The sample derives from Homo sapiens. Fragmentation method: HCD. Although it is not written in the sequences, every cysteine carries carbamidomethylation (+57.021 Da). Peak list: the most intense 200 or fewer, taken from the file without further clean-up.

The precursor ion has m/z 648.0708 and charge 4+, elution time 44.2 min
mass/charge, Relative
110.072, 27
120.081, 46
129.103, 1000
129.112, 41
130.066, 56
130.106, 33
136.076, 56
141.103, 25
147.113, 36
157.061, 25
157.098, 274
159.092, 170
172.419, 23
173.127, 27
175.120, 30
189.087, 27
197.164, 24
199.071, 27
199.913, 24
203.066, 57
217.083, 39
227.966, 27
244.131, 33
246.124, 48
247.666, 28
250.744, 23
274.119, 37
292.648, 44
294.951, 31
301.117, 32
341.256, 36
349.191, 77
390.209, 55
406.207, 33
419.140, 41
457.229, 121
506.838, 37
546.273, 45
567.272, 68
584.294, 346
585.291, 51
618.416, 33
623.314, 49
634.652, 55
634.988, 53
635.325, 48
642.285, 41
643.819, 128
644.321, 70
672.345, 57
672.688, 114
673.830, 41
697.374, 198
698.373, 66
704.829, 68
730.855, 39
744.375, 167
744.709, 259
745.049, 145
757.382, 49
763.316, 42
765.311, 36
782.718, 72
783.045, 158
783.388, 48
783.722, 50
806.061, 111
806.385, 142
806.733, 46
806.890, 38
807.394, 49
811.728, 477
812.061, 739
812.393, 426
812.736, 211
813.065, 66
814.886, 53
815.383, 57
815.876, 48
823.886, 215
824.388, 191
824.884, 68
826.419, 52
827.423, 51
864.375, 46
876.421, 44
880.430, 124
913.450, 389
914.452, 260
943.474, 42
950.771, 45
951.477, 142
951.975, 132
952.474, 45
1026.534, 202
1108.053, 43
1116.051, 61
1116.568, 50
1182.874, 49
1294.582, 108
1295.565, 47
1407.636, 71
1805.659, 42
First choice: GVSDSELSFREDQILSELGHTNR, 0.99
Elemental formula: C108H173N33O41
Calculated mass: 2588.2467 Da
Mass error: +2.9 ppm
Share of listed intensity explained: 64%
Bond coverage: 12 of 22
Organism: Homo sapiens
Neutral mass: 2588.254 Da
Order not fixed by the main ion series: G1-V2, S5-E6, S8-I14, G19-H20, T21-N22
Explained peaks:
y1: 175.120
y3: 390.209
y5: 584.294
y5++: 292.648
y6: 697.374
y6++: 349.191
y7: 826.419
y8: 913.450
y8++: 457.229
y9: 1026.534
y16++: 951.477
y16+++: 634.652
y17+++: 672.345
y19++: 1116.051
y19+++: 744.375
y20+++: 782.718
y21+++: 811.728
b2: 157.098
b3: 244.131
y5-NH3: 567.272
a2: 129.103
p-NH3++++: 643.819
internal SE-CO: 189.087
internal SE-H2O: 199.071
internal SD: 203.066
internal SE: 217.083
internal SDSE: 419.140
imm. H: 110.072
imm. F: 120.081
imm. R: 129.112
a2 iso1: 130.106
y5 iso1: 585.291
y16+++ iso1: 634.988
y16+++ iso2: 635.325
y6 iso1: 698.373
y19+++ iso1: 744.709
y19+++ iso2: 745.049
y21+++ iso1: 812.061
y21+++ iso2: 812.393
y7 iso1: 827.423
y8 iso1: 914.452
y16++ iso1: 951.975
y16++ iso2: 952.474